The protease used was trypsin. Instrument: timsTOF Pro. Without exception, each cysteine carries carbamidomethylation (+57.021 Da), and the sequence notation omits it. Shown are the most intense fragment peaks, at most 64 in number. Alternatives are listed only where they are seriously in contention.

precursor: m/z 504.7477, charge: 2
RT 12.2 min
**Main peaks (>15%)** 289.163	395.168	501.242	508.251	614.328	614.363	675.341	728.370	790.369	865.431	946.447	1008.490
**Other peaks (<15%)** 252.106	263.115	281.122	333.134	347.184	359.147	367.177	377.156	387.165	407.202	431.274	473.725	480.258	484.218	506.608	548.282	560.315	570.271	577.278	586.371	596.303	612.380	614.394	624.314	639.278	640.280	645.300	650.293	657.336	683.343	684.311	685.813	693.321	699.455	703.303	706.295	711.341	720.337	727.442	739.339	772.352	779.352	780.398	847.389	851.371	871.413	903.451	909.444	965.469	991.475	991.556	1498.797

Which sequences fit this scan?
(ac)-THNIPDNR
Conf.: very strong
Also possible: none in contention

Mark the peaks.
263.115: b2-H2O, 281.122: b2, 289.163: y2, 367.177: a3, 377.156: b3-H2O, 387.165: y3-NH3, 395.168: b3, 480.258: a4, 484.218: y4-NH3, 501.242: y4, 508.251: b4, 614.328: y5, 703.303: b6-NH3, 711.341: y6-NH3, 720.337: b6, 728.370: y6, 865.431: y7, 1008.490: precursor

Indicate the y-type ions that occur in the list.
y2, y4, y5, y6 and y7.

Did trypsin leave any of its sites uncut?
No site was missed.

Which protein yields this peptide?
J domain-containing protein (XAT740_LOCUS7643, A0A813Z4B3, Adineta ricciae), residues 2 to 9 (other genes whose proteins hold it: 8).

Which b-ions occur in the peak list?
b2, b3, b4 and b6.